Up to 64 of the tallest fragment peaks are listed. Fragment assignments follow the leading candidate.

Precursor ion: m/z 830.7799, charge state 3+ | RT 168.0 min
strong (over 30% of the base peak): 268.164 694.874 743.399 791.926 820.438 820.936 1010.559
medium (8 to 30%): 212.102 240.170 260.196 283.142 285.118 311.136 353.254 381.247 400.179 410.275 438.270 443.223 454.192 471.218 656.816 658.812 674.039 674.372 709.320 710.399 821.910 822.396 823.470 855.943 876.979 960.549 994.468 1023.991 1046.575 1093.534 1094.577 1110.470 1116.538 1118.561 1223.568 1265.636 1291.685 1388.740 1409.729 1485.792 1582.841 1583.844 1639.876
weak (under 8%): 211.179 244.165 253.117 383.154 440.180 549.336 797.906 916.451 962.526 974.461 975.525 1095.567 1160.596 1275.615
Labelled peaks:
ion	m/z
y8	710.40
y9	823.47
y13	1291.69
y14	1388.74
y14++	694.87
y15	1485.79
y15++	743.40
y16	1582.84
y16++	791.93
y17	1639.88
y17++	820.44
y18++	876.98
y21++	1010.56
b4	400.18
b5	471.22
b3-H2O	285.12
b4-NH3	383.15
b5-NH3	454.19
a5	443.22
int NP	212.10
int PGI	268.16
int NPA	283.14
int PGIL	381.25
int PGILG	438.27
int PAPGIL	549.34
y17++ M+1	820.94
y16 M+1	1583.84
Peptide: STNPAPGILGPPPPSFHLGGPAVGPR
Confidence in the match: probable
PTMs: none | Precursor error: -0.0 ppm | Explained intensity: 65% | Cleavages seen: 10 of 25 | Protein match: Matrin-3 (MATR3, P43243) | Species: Homo sapiens | Precursor neutral mass: 2489.318 Da

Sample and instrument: Sampled organism(s): Homo sapiens. The sample: strain: K562; treatment: none (nuclear proteome); extract: nuclear extract, FASP digest; method: label-free, UPS2 spike-in. Which fragmentation method? HCD.